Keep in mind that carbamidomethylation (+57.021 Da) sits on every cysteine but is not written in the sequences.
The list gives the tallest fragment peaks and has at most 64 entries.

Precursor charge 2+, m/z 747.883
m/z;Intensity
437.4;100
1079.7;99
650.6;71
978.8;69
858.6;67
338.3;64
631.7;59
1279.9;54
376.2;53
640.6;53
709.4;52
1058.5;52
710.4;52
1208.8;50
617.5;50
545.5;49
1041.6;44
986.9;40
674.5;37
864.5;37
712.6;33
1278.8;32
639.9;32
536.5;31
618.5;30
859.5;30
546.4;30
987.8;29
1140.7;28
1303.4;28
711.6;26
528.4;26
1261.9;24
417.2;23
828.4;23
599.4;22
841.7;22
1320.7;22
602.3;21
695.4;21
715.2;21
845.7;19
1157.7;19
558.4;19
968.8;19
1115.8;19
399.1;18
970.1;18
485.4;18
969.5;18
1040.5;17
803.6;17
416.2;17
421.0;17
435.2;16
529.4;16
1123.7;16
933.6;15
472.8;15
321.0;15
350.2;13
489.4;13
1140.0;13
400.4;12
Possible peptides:
1) TNAETNLTNVVYR (confidence 0.99)
Modifications: none | Backbone bonds with an ion: 11 of 12 | Source protein: Ribosome hibernation promotion factor (yvyD, P28368) | Position in protein: 164-176 | Residues the ladder does not order: T1-N2
Ions assigned:
338.3: y2
437.4: y3
536.5: y4
650.6: y5
376.2: y6^2
864.5: y7
978.8: y8
1079.7: y9
1208.8: y10
1279.9: y11
640.6: y11^2
416.2: b4
845.7: b8
1058.5: b10
1157.7: b11
1320.7: b12
1261.9: y11-H2O
828.4: b8-NH3
1140.7: b11-NH3
489.4: a5

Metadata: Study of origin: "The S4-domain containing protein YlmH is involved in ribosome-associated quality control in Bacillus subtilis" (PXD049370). Derived from Bacillus subtilis subsp. subtilis str. 168. The sample: strain: 168; material: cells; medium: LB; extract: anti-FLAG affinity pull-down, in-gel tryptic digest. Enzyme used for proteolysis: trypsin. Measurements were performed with Q Exactive Plus as the instrument. MS2 resolution: low (0.5 m/z tolerance).